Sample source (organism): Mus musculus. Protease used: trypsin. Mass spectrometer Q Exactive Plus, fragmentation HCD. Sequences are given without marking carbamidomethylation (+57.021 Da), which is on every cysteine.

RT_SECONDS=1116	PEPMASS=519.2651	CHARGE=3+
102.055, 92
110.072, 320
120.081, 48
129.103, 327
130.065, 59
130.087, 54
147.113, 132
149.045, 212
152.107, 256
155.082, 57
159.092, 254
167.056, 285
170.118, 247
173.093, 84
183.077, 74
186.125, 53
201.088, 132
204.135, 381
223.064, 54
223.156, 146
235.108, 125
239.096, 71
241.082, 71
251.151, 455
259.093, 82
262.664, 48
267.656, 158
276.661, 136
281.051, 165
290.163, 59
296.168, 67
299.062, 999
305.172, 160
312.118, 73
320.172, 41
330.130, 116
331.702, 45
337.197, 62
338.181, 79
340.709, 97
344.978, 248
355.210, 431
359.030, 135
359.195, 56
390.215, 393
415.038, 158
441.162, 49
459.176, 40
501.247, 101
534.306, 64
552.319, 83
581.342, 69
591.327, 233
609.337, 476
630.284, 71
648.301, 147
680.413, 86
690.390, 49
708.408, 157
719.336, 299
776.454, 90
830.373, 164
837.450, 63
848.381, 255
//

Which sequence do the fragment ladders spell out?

The neutral mass of the precursor (m/z 519.2651, 3+) is 1554.773 Da.

y series, C-terminal end first, starting from the mass of water plus a proton (19.018):
y1 147.113: +128.095 = K
y2 204.135: +57.022 = G
y3 390.215: +186.080 = W
y5 648.301: +258.086 = possibly E + E
y6 719.336: +71.035 = A
y7 848.381: +129.045 = E
MH+ - last y ion: 707.40 = residues left unassigned

b ladder, read from the N-terminal end, beginning with a proton (1.007):
b2 251.151: +250.144 = possibly H + L/I (order not shown)
b3 338.181: +87.030 = S
b(n) 552.319: +214.138 = possibly L/I + T (order not shown)
b(n) 609.337: +57.018 = G
b(n) 708.408: +99.071 = V
b(n) 837.450: +129.042 = E

Result: [250.144]S[214.138]GVEA[258.086]WGK, incomplete where a mass is shown.

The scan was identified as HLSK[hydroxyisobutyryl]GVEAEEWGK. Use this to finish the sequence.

250.144: HL, 250.143 by calculation
214.138: K[hydroxyisobutyryl], 214.132 by calculation
258.086: EE, 258.085 by calculation
Whole peptide: calculated 1554.768 Da, measured 1554.773.

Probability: 90%
Explained peaks: 609.337 (b5), 251.151 (b2), 390.215 (y3), 204.135 (y2), 129.103 (y1-H2O), 110.072 (Imm-H), 719.336 (y6), 848.381 (y7), 159.092 (Imm-W), 591.327 (b5-H2O), 830.373 (y7-H2O), 305.172 (b5++), 267.656 (b4-H2O++), 708.408 (b6), 648.301 (y5), 223.156 (a2), 276.661 (b4++), 201.088 (int(EA)), 147.113 (y1), 330.130 (int(EAE)), 501.247 (y4-H2O), 102.055 (Imm-E), 680.413 (a6), 173.093 (int(EA-CO)), 552.319 (b4), 259.093 (int(EE)), 338.181 (b3), 183.077 (int(EA-H2O)), 312.118 (int(EAE-H2O)), 630.284 (y5-H2O), 241.082 (int(EE-H2O)), 581.342 (a5), 296.168 (b5-H2O++), 534.306 (b4-H2O), 837.450 (b7), 359.195 (int(SK[hydroxyisobutyryl]G)), 130.087 (y1-NH3), 186.125 (y2-H2O), 690.390 (b6-H2O), 320.172 (b3-H2O), 459.176 (int(EAEE))